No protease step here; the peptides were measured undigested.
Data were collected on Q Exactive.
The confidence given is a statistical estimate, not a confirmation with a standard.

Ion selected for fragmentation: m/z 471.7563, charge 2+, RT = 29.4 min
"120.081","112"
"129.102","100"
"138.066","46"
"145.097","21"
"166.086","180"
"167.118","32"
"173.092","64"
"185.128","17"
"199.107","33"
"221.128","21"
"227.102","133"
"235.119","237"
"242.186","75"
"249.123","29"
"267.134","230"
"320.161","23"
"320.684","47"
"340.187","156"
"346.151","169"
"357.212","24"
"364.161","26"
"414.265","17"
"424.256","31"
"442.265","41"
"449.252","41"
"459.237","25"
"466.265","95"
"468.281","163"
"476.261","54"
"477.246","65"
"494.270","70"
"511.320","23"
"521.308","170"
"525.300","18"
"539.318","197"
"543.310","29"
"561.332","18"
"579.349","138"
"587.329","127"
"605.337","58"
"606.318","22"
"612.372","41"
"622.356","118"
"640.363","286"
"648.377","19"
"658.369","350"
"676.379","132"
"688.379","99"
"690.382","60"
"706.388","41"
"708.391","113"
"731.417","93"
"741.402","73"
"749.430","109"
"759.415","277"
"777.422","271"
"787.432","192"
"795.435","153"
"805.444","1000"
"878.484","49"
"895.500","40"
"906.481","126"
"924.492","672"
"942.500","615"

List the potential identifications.
HPELKATF (confidence 99%)

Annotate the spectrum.
immonium F: 120.081
internal AT-CO: 145.097
y1: 166.086
internal AT: 173.092
internal PE-CO: 199.107
internal PE: 227.102
b2: 235.119
internal LK: 242.186
y2-H2O: 249.123
y2: 267.134
y3-H2O: 320.161
internal PEL: 340.187
b3-H2O: 346.151
b3: 364.161
internal ELKA: 442.265
a4: 449.252
b4-H2O: 459.237
y4: 466.265
internal PELK: 468.281
b4: 477.246
internal PELKA: 539.318
y5: 579.349
b5-H2O: 587.329
b5: 605.337
internal PELKAT: 640.363
b6-H2O: 658.369
b6: 676.379
y6-H2O: 690.382
y6: 708.391
a7: 749.430
b7-H2O: 759.415
b7: 777.422
y7-H2O: 787.432
y7: 805.444
parent: 942.500

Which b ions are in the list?
b2, b3, b4, b5, b6 and b7.

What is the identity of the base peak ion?
Ion y7 is the peak at m/z 805.444: the last 7 residues (PELKATF), charge 1+.

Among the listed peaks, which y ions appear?
y1, y2, y4, y5, y6 and y7.